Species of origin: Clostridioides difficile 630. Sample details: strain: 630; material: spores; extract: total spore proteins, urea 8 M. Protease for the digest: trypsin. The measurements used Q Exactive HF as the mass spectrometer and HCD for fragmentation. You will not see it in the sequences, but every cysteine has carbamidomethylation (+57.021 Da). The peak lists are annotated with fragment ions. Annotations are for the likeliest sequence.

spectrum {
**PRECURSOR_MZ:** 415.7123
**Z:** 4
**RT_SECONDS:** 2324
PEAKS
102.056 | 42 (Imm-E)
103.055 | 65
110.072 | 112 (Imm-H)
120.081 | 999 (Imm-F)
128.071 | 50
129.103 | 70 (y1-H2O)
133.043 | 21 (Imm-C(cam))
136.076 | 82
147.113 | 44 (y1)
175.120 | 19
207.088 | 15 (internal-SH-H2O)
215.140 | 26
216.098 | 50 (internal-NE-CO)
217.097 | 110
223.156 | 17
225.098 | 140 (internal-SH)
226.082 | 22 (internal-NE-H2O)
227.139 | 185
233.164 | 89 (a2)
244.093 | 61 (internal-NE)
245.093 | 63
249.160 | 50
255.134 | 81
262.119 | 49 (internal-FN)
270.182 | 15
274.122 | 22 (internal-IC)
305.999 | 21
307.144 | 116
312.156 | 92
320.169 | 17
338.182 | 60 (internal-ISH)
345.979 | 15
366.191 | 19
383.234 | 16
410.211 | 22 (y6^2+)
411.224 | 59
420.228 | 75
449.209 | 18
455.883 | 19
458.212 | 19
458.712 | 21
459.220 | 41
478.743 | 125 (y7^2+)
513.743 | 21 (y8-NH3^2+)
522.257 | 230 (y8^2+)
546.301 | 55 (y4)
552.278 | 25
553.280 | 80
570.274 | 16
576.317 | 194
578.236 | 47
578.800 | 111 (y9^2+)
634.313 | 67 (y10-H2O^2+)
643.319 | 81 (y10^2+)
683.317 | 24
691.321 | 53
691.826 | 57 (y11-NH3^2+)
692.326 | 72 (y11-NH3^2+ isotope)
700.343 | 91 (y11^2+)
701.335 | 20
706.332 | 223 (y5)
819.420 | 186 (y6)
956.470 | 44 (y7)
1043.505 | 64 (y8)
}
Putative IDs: {"IFNEISHICENRK": "almost certain, 99%"}
Mods: only the fixed ones | Formula: C71H114N22O22S | Intensity explained: 65% | Bonds covered: 9 of 12 | Measured neutral mass: 1658.820 Da